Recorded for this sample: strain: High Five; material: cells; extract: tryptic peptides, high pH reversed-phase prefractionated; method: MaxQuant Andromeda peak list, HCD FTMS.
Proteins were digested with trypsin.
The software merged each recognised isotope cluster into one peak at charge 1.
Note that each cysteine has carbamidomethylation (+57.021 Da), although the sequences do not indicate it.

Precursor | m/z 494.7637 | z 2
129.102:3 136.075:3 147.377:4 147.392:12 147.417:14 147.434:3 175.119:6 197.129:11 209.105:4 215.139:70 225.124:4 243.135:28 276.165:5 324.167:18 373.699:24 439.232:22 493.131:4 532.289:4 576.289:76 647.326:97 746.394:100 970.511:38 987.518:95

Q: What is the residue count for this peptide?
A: A total of 8 residues.

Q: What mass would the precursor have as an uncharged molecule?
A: Neutral mass: 987.513 Da; formula: (m/z − 1.00728) × 2.

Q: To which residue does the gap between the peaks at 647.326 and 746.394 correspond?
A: The gap amounts to 99.068; the matching residue is valine (V) at residue mass 99.068.

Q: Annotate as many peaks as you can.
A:
m/z 746.394: y6+
m/z 647.326: y5+
m/z 576.289: y4+
m/z 215.139: a2+
m/z 243.135: b2+
m/z 373.699: y6++
m/z 439.232: y3+
m/z 324.167: y5++
m/z 175.119: y1+
m/z 276.165: y2+
m/z 532.289: b5-H2O+
m/z 225.124: b2-H2O+
m/z 209.105: internal AH
m/z 136.075: imm(Y)

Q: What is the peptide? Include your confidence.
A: EIVAHYTR
Conf.: confident

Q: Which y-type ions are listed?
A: y1, y2, y3, y4, y5 and y6.